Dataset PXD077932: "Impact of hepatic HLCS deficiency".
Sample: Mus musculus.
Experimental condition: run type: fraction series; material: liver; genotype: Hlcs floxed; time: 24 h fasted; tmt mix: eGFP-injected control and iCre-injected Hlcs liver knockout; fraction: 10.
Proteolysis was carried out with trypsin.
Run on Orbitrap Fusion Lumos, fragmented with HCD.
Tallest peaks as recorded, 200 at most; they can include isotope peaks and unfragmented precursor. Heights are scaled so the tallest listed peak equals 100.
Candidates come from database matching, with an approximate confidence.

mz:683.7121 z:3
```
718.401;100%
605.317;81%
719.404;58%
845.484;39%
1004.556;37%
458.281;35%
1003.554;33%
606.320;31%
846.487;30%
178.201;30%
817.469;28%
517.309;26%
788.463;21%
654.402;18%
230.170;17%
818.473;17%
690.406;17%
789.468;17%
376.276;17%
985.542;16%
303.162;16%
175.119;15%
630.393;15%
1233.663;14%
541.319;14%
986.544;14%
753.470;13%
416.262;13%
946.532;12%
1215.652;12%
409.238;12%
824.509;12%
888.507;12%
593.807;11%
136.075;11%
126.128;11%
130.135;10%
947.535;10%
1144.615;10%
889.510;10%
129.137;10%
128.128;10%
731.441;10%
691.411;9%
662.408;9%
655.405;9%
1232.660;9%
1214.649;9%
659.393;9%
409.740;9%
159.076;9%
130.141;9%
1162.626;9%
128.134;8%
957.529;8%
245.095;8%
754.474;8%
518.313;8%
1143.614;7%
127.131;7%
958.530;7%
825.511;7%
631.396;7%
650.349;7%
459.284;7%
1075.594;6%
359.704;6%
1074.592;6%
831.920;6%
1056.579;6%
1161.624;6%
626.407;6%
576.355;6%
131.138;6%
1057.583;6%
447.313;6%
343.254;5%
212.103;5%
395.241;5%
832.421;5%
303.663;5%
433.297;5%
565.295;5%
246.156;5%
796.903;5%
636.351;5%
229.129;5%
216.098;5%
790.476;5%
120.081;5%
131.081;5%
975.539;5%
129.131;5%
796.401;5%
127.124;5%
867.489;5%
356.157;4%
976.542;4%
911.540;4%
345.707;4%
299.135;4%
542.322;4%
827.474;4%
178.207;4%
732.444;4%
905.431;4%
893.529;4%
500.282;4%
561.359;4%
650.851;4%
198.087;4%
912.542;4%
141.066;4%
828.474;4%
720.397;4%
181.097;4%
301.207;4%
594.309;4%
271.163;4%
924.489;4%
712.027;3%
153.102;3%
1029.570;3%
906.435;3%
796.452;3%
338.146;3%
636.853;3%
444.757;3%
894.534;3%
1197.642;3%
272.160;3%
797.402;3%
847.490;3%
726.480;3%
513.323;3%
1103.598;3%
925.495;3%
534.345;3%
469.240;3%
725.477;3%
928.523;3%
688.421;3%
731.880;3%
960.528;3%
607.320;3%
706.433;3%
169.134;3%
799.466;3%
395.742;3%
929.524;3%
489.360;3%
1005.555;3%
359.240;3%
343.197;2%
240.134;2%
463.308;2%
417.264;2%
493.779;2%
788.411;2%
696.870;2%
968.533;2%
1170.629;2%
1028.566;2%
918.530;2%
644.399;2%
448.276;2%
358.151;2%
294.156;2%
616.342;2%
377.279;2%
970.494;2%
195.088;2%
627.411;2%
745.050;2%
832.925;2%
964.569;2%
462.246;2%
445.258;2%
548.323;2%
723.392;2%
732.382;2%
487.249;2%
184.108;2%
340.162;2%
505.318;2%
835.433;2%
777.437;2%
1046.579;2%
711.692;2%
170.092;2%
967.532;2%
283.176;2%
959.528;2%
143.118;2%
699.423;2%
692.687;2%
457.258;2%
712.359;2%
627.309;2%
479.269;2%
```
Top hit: [TMT6plex]-LDM[Oxidation]LVASAGTGGTITGIAR
Reliability: 99%
Error: +0.3 ppm | Intensity explained: 71% | Bond coverage: 18 of 18 | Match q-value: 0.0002 | From protein: Cystathionine beta-synthase (Cbs, Q91WT9) | Position in protein: 245-263
Peak identities: 175.119 y1; 246.156 y2; 359.240 y3; 416.262 y4; 517.309 y5; 630.393 y6; 731.441 y7; 788.463 y8; 845.484 y9; 946.532 y10; 1003.554 y11; 1074.592 y12; 1161.624 y13; 1232.660 y14; 343.254 b1; 458.281 b2; 605.317 b3; 718.401 b4; 817.469 b5; 888.507 b6; 975.539 b7; 1046.579 b8; 1103.598 b9; 229.129 y2-NH3; 500.282 y5-NH3; 827.474 y9-H2O; 928.523 y10-H2O; 985.542 y11-H2O; 1056.579 y12-H2O; 1143.614 y13-H2O; 1214.649 y14-H2O; 541.319 b3-CH4SO; 654.402 b4-CH4SO; 753.470 b5-CH4SO; 799.466 b5-H2O; 824.509 b6-CH4SO; 911.540 b7-CH4SO; 957.529 b7-H2O; 1028.566 b8-H2O; 690.406 a4; 131.081 int. AS-CO; 141.066 int. AS-H2O; 159.076 int. AS; 198.087 int. SAG-H2O; 216.098 int. SAG; 272.160 int. GTI; 343.197 int. TGIA; 230.170 intact tag; 126.128 tag reporter; 127.124 tag reporter; 127.131 tag reporter; 128.128 tag reporter; 128.134 tag reporter; 129.131 tag reporter; 129.137 tag reporter; 130.135 tag reporter; 130.141 tag reporter; 131.138 tag reporter; 417.264 y4 iso1; 459.284 b2 iso1; 518.313 y5 iso1; 542.322 b3-CH4SO iso1; 606.320 b3 iso1; 607.320 b3 iso2; 631.396 y6 iso1; 655.405 b4-CH4SO iso1; 691.411 a4 iso1; 719.404 b4 iso1; 732.444 y7 iso1; 754.474 b5-CH4SO iso1; 789.468 y8 iso1; 790.476 y8 iso2; 818.473 b5 iso1; 825.511 b6-CH4SO iso1; 828.474 y9-H2O iso1; 846.487 y9 iso1; 847.490 y9 iso2; 889.510 b6 iso1; 912.542 b7-CH4SO iso1; 929.524 y10-H2O iso1; 947.535 y10 iso1; 958.530 b7-H2O iso1; 959.528 b7-H2O iso2; 976.542 b7 iso1; 986.544 y11-H2O iso1; 1004.556 y11 iso1; 1005.555 y11 iso2; 1057.583 y12-H2O iso1; 1075.594 y12 iso1; 1144.615 y13-H2O iso1; 1215.652 y14-H2O iso1